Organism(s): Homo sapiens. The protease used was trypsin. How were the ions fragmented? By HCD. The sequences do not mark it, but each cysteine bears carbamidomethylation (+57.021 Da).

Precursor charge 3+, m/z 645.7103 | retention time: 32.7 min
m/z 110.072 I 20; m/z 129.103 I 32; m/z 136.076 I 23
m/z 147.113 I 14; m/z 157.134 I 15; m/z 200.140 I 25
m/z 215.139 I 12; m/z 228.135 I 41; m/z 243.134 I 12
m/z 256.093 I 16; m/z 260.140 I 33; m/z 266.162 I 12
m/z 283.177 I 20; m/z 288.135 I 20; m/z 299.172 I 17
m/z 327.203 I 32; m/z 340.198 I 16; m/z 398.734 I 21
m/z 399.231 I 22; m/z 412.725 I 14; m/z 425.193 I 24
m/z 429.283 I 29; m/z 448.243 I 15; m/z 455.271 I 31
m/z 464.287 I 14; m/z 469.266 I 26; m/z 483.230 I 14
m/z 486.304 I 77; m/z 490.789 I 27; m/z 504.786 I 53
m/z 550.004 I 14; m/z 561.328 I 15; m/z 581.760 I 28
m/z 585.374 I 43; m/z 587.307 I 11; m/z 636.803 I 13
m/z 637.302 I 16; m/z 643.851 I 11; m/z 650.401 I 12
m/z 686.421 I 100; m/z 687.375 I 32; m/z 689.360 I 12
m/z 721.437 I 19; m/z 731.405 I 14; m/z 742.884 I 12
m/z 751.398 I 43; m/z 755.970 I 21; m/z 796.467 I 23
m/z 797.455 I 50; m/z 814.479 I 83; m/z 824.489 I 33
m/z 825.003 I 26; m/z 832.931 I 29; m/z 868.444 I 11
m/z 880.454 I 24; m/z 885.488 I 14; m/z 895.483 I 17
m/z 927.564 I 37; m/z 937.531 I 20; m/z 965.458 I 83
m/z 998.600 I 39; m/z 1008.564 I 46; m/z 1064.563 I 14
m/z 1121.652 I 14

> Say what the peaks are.
147.11 = y1+ +K | 429.28 = y4+ +PGK | 486.30 = y5+ +G | 585.37 = y6+ +V | 686.42 = y7+ +T | 814.48 = y8+ +Q | 927.56 = y9+ +I | 464.29 = y9++ | 998.60 = y10+ +A | 755.97 = y15++ | 550.00 = y16+++ +H | 288.14 = b2+ +TW | 425.19 = b3+ +H | 412.73 = b7++ | 937.53 = b8+ +I | 469.27 = b8++ | 1008.56 = b9+ +A | 504.79 = b9++ | 1121.65 = b10+ +I | 561.33 = b10++ | 129.10 = y1-H2O+ | 796.47 = y8-H2O+ | 797.46 = y8-NH3+ | 398.73 = y8-H2O++ | 399.23 = y8-NH3++ | 260.14 = a2+ | 215.14 = int TL | 266.16 = int HK | 283.18 = int PGK | 340.20 = int GPGK | 110.07 = Imm-H

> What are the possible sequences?
TWHKGTLIAIQTVGPGKK
Estimated confidence: confident